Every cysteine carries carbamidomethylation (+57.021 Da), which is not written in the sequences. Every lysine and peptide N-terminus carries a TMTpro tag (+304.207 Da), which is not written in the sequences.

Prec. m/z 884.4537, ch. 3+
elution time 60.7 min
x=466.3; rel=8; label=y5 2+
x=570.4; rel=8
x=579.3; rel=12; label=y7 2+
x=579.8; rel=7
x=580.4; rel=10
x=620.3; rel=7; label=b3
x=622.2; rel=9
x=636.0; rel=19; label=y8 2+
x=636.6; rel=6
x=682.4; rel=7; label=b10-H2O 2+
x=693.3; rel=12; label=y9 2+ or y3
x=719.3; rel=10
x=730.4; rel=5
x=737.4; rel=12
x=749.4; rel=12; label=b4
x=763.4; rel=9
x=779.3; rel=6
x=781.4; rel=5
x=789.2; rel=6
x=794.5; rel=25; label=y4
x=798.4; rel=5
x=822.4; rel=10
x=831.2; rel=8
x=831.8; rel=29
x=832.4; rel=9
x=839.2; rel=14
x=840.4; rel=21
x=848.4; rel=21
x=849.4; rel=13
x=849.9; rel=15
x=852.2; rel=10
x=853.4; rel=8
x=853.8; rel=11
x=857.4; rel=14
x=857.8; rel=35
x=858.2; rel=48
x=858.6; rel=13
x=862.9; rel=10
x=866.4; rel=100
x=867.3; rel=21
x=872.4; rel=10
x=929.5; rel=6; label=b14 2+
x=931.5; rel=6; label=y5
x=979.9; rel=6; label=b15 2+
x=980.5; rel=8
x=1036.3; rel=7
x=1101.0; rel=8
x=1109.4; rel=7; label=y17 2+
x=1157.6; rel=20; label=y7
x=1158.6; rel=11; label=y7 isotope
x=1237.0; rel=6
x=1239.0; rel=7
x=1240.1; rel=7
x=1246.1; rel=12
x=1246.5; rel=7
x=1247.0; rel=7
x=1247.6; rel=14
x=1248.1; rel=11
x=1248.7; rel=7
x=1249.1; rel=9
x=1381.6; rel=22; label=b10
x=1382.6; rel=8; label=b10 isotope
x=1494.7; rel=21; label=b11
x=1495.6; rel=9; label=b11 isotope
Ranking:
* ESVEQGTCADLPEHTLEK: 0.99
Elemental formula: C100[13C]14H185N25[15N]4O40S
Intensity explained: 26%
Backbone bonds with an ion: 8 of 17
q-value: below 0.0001
Protein: Putative serine/threonine protein kinase (KY5_3665, A0A291QB31)
Species: Streptomyces formicae
Residues the ladder does not order: S2-V3, Q5-D10, P12-E13, L16-K18

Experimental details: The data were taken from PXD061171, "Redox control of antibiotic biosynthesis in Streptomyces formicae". The material is from Streptomyces formicae. Sample conditions: material: whole-cell biomass; medium: SFM agar; time: 5 days growth. The sample was digested using trypsin. Precursors were fragmented using CID; instrument: Orbitrap Eclipse. The fragment scans are low resolution (about ±0.5 m/z).